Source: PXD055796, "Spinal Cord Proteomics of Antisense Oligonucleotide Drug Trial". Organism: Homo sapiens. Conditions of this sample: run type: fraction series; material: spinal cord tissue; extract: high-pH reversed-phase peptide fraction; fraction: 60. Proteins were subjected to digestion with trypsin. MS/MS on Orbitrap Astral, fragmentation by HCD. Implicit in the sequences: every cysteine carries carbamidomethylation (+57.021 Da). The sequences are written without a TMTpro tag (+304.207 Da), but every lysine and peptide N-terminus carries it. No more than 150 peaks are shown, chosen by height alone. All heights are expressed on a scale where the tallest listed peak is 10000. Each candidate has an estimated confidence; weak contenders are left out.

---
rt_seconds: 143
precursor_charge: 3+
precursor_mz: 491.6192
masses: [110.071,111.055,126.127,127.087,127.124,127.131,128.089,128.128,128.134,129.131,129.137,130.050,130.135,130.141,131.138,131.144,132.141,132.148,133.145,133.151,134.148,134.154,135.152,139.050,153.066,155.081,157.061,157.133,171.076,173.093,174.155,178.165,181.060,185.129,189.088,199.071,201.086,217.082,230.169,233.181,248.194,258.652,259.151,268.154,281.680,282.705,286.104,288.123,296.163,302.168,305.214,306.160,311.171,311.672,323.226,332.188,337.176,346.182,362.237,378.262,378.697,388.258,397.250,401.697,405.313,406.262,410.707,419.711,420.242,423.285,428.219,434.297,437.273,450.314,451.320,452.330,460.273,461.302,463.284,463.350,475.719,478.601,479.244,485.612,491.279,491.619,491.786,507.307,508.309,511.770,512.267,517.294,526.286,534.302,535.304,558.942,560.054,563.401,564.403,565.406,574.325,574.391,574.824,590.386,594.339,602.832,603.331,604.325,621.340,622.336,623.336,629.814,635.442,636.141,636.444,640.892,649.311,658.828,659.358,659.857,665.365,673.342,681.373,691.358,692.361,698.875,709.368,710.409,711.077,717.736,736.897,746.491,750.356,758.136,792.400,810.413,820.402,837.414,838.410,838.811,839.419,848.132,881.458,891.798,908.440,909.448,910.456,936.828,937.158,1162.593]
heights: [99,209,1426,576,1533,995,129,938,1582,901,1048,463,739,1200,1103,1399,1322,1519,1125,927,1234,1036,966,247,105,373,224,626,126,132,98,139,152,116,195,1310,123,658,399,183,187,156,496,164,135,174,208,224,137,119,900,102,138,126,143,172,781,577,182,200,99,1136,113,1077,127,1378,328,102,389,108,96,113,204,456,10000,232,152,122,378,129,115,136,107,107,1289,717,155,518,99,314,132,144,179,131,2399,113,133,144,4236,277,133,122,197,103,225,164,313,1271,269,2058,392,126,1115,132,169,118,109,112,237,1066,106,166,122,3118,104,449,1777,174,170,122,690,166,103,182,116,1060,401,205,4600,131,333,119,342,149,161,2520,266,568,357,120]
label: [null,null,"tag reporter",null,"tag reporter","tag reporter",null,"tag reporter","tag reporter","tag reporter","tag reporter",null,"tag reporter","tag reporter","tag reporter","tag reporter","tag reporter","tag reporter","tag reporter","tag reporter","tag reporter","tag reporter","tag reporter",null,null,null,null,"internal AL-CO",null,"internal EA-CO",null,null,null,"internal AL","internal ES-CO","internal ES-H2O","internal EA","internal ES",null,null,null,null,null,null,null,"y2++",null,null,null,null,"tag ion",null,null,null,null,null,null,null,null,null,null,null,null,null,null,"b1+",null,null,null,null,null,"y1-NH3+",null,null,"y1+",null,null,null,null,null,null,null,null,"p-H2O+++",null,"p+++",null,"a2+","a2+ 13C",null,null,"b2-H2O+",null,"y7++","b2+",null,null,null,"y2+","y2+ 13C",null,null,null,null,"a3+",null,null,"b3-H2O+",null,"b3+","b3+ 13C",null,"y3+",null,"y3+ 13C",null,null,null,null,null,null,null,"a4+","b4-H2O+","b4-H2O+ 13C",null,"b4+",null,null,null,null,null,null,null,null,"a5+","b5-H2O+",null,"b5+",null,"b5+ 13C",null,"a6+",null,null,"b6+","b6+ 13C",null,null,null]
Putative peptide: TESSEALK [99%]
Modifications: only the fixed ones | Theoretical neutral mass: 1471.8379 Da | Mass error: -1.5 ppm | Bond coverage: 7 of 7 | Protein match: Microtubule-associated protein 1A (MAP1A, P78559) | Observed mass: 1471.836 Da